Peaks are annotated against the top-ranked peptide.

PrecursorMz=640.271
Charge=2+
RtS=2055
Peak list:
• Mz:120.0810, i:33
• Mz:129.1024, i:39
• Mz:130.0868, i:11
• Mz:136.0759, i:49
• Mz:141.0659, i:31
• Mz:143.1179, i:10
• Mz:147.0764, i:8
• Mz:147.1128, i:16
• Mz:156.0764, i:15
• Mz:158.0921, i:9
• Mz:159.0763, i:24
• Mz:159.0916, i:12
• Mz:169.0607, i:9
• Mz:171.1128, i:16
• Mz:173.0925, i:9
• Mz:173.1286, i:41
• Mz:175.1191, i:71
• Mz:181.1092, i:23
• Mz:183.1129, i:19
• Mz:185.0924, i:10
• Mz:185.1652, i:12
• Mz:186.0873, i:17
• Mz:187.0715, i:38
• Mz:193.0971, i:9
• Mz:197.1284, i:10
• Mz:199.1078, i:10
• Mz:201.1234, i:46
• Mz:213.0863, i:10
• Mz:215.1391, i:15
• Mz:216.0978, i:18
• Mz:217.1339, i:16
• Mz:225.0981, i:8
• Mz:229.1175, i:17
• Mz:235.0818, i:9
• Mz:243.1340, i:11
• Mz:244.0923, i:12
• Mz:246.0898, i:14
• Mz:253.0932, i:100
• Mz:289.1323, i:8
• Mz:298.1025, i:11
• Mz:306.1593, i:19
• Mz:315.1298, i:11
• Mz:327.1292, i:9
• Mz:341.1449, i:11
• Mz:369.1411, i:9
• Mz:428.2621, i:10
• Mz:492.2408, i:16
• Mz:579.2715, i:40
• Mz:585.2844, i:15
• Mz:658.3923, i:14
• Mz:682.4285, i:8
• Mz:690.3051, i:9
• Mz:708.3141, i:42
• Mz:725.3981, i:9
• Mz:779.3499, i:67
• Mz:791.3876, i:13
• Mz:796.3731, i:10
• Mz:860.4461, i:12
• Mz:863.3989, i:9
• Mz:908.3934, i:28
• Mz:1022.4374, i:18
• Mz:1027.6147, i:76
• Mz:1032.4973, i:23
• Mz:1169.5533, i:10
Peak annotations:
m/z 175.1191: y1
m/z 779.3499: y6
m/z 708.3141: y5
m/z 579.2715: y4
m/z 187.0715: b2
m/z 908.3934: y7
m/z 159.0763: a2
m/z 306.1593: y2
m/z 1022.4374: y8
m/z 492.2408: y3
m/z 159.0916: immonium W
m/z 315.1298: internal ANE
m/z 158.0921: y1-17
m/z 690.3051: y5-18
m/z 169.0607: b2-18
m/z 289.1323: y2-17
Assignment: ADANEAESWMR (very high)
Chemical formula: C52H78N16O20S
Matched intensity: 32%
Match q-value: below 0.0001
Source protein: Spectrin alpha chain, non-erythrocytic 1 (Sptan1, P16546)
Protein positions: 897-907
Precursor neutral mass: 1278.527 Da
Cleavage: one end was not made by the enzyme
Stretches of unproven order: A1-D2

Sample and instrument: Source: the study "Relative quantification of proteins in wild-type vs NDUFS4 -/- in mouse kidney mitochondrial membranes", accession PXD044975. The biological source of the sample is Mus musculus. Experimental condition: material: kidney mitochondrial membranes; genotype: Ndufs4 knockout (-/-); health: Leigh syndrome model; time: age 4-5 weeks. The sample was digested using trypsin. Spectra were acquired by HCD fragmentation; the instrument was Q Exactive HF.